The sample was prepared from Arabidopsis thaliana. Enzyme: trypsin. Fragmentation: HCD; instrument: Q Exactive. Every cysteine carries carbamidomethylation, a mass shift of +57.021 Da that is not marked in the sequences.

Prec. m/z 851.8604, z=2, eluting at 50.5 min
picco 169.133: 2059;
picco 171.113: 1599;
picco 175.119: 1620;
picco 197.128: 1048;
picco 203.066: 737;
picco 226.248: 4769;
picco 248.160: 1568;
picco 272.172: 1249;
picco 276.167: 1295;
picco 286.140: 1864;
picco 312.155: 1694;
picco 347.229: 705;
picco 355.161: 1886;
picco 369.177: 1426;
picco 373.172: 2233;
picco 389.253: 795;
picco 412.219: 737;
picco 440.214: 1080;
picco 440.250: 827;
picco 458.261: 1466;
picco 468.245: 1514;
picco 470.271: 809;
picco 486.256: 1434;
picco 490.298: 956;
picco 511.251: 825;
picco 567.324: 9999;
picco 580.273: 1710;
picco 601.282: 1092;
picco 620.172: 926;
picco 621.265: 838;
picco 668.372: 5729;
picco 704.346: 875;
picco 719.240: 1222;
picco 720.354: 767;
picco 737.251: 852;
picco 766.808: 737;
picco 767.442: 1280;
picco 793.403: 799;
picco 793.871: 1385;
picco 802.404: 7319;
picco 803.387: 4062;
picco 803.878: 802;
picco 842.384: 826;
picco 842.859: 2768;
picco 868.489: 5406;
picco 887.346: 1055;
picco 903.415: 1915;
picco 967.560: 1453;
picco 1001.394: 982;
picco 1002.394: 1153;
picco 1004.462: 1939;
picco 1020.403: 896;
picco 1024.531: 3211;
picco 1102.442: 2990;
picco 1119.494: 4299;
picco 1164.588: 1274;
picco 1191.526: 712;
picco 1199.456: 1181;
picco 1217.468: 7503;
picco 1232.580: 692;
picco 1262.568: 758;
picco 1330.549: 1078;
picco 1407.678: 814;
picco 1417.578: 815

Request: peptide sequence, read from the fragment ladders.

Precursor: m/z 851.8604; charge: 2+; neutral mass: 1701.706 Da.

y ions: C-terminus first, starting mass water plus a proton (19.018):
y1 175.119: +156.101 = R
y2 276.167: +101.048 = T
y3 389.253: +113.086 = L/I
y4 490.298: +101.045 = T
y6 720.354: +230.056 = possibly D + D
y7 887.346: +166.992 = S(+79.97)
y8 1001.394: +114.048 = N
y9 1102.442: +101.048 = T
y10 1217.468: +115.026 = D
y11 1330.549: +113.081 = L/I
y12 1417.578: +87.029 = S
Beyond the last y ion, up to the whole peptide (MH+): 285.14 = a gap (could be E + R, or V + W, in either order)

Stepping through the b ions from the N-terminus, beginning from a proton (1.007):
b2 171.113: +170.106 = a gap (could be A + V, or G + L/I, in either order)
b3 286.140: +115.027 = D
b4 373.172: +87.032 = S
b5 486.256: +113.084 = L/I
b6 601.282: +115.026 = D

Putting the steps together: [170.106]DSLDTNS(ph)[230.056]TLTR. This is not a full sequence. Leu and Ile weigh the same, so both are written L.

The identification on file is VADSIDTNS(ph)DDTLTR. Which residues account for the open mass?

VA accounts for the 170.106 gap (calc. 170.106).
DD accounts for the 230.056 gap (calc. 230.054).
The whole peptide comes to 1701.709 Da, against 1701.706 measured.

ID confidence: firm, 99%
Peaks accounted for: 175.119 [y1], 276.167 [y2], 389.253 [y3], 490.298 [y4], 720.354 [y6], 887.346 [y7], 1001.394 [y8], 1102.442 [y9], 1217.468 [y10], 1330.549 [y11], 1417.578 [y12], 766.808 [y13++], 171.113 [b2], 286.140 [b3], 373.172 [b4], 486.256 [b5], 601.282 [b6], 903.415 [y8-H3PO4], 1004.462 [y9-H3PO4], 1119.494 [y10-H3PO4], 1199.456 [y10-H2O], 1232.580 [y11-H3PO4], 355.161 [b4-H2O], 468.245 [b5-H2O], 458.261 [a5], 842.859 [parent-H2O++], 1002.394 [y8 M+1]